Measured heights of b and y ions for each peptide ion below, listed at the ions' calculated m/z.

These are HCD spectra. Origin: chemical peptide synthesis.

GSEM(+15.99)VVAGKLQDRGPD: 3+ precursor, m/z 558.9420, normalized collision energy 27
<pre>
1. 145.061 = 600 <b2+>
2. 231.098 = 100 <y2+>
3. 274.103 = 600 <b3+>
4. 400.698 = 300 <y7++>
5. 421.139 = 800 <b4+>
6. 444.220 = 400 <y4+>
7. 464.746 = 400 <y8++>
8. 493.257 = 2500 <y9++>
9. 520.207 = 700 <b5+>
10. 528.775 = 6201 <y10++>
11. 558.790 = 700 <b11++>
12. 578.309 = 9999 <y11++>
13. 619.276 = 300 <b6+>
14. 627.844 = 6000 <y12++>
15. 687.306 = 700 <y6+>
16. 690.313 = 200 <b7+>
17. 701.361 = 4299 <y13++>
18. 765.883 = 1400 <y14++>
19. 800.390 = 700 <y7+>
20. 985.506 = 200 <y9+>
21. 1056.543 = 200 <y10+>
</pre>

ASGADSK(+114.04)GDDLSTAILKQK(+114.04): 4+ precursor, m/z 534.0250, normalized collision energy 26
<pre>
1. 131.081 = 3401 <y1++>
2. 159.076 = 4399 <b2+>
3. 216.098 = 500 <b3+>
4. 261.156 = 1400 <y1+>
5. 287.135 = 500 <b4+>
6. 315.700 = 700 <y4++>
7. 372.242 = 1200 <y5++>
8. 389.214 = 1200 <y2+>
9. 402.162 = 1100 <b5+>
10. 407.761 = 400 <y6++>
11. 452.194 = 400 <b9++>
12. 458.285 = 800 <y7++>
13. 501.801 = 1100 <y8++>
14. 517.309 = 5497 <y3+>
15. 630.393 = 9999 <y4+>
16. 640.001 = 1700 <y16+++>
17. 659.008 = 1400 <y17+++>
18. 660.289 = 1200 <b13++>
19. 688.019 = 900 <y18+++>
20. 695.808 = 1000 <b14++>
21. 701.880 = 1999 <y12++>
22. 743.477 = 5200 <y5+>
23. 814.515 = 2800 <y6+>
24. 822.949 = 500 <y13++>
25. 866.465 = 500 <y14++>
26. 915.562 = 1300 <y7+>
27. 1002.594 = 1200 <y8+>
28. 1018.407 = 700 <b10+>
</pre>

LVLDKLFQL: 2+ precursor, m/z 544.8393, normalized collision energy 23
<pre>
1. 132.102 = 500 <y1+>
2. 213.160 = 5297 <b2+>
3. 260.160 = 400 <y2+>
4. 326.244 = 400 <b3+>
5. 407.229 = 200 <y3+>
6. 438.763 = 400 <y7++>
7. 441.271 = 100 <b4+>
8. 479.292 = 500 <b8++>
9. 488.297 = 100 <y8++>
10. 648.408 = 300 <y5+>
11. 682.450 = 300 <b6+>
12. 763.435 = 1500 <y6+>
13. 829.518 = 800 <b7+>
14. 876.519 = 9999 <y7+>
15. 957.577 = 700 <b8+>
16. 975.587 = 600 <y8+>
</pre>

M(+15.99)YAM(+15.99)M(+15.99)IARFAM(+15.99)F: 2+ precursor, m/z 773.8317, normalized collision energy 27
<pre>
1. 166.086 = 1500 <y1+>
2. 311.106 = 8100 <b2+>
3. 313.122 = 9501 <y2+>
4. 382.143 = 8798 <b3+>
5. 384.159 = 1600 <y3+>
6. 508.722 = 1600 <b8++>
7. 529.179 = 2400 <b4+>
8. 531.227 = 1300 <y4+>
9. 582.256 = 3401 <b9++>
10. 583.264 = 1300 <y9++>
11. 617.775 = 5297 <b10++>
12. 618.782 = 1500 <y10++>
13. 676.214 = 1400 <b5+>
14. 687.328 = 7900 <y5+>
15. 691.292 = 5297 <b11++>
16. 700.314 = 700 <y11++>
17. 758.365 = 9999 <y6+>
18. 789.298 = 1500 <b6+>
19. 860.335 = 1100 <b7+>
20. 871.449 = 5800 <y7+>
21. 1016.436 = 2400 <b8+>
22. 1018.485 = 5297 <y8+>
23. 1163.505 = 1500 <b9+>
24. 1165.520 = 5097 <y9+>
25. 1234.542 = 4899 <b10+>
26. 1236.557 = 5800 <y10+>
27. 1381.577 = 400 <b11+>
28. 1399.621 = 600 <y11+>
</pre>

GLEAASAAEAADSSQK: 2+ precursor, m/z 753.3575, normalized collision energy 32
<pre>
1. 147.113 = 400 <y1+>
2. 171.113 = 5400 <b2+>
3. 275.171 = 700 <y2+>
4. 300.155 = 3899 <b3+>
5. 362.203 = 1700 <y3+>
6. 371.193 = 2700 <b4+>
7. 442.230 = 1400 <b5+>
8. 449.235 = 4199 <y4+>
9. 529.262 = 700 <b6+>
10. 564.262 = 2700 <y5+>
11. 600.299 = 600 <b7+>
12. 635.299 = 3200 <y6+>
13. 671.336 = 300 <b8+>
14. 706.337 = 4699 <y7+>
15. 800.378 = 200 <b9+>
16. 835.379 = 4499 <y8+>
17. 871.416 = 200 <b10+>
18. 906.416 = 8598 <y9+>
19. 977.453 = 5000 <y10+>
20. 1064.485 = 9999 <y11+>
21. 1135.523 = 4699 <y12+>
22. 1206.560 = 2600 <y13+>
23. 1335.602 = 600 <y14+>
</pre>